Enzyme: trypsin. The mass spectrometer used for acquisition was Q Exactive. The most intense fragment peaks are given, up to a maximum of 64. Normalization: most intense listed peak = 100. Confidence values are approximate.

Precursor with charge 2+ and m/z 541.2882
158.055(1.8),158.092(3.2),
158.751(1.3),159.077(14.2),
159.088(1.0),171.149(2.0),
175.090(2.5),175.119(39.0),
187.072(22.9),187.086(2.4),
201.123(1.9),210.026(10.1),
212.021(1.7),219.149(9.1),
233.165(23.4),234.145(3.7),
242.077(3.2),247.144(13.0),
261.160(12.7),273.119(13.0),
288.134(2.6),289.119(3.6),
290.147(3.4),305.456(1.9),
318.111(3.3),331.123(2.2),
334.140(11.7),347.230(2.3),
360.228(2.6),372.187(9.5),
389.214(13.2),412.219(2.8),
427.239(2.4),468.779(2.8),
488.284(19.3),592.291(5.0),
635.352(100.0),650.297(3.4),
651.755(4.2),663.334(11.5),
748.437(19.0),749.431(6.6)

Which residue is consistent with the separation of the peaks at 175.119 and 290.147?
gap=115.028; residue=aspartate (D); residue mass=115.027

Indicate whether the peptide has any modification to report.
No, there is none to report.

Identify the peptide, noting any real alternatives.
GEFIFVVDR (confidence 0.99)

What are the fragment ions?
158.092: y1-NH3, 159.077: a2, 175.119: y1, 187.072: b2, 219.149: FV-CO internal, 233.165: FI-CO internal, 247.144: FV internal, 261.160: FI internal, 273.119: y2-NH3, 290.147: y2, 334.140: b3, 360.228: IFV internal, 372.187: y3-NH3, 389.214: y3, 488.284: y4, 635.352: y5, 748.437: y6

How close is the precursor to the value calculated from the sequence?
m/z calculated: 541.2875. Resulting error: +1.3 ppm.

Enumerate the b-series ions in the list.
b2 and b3.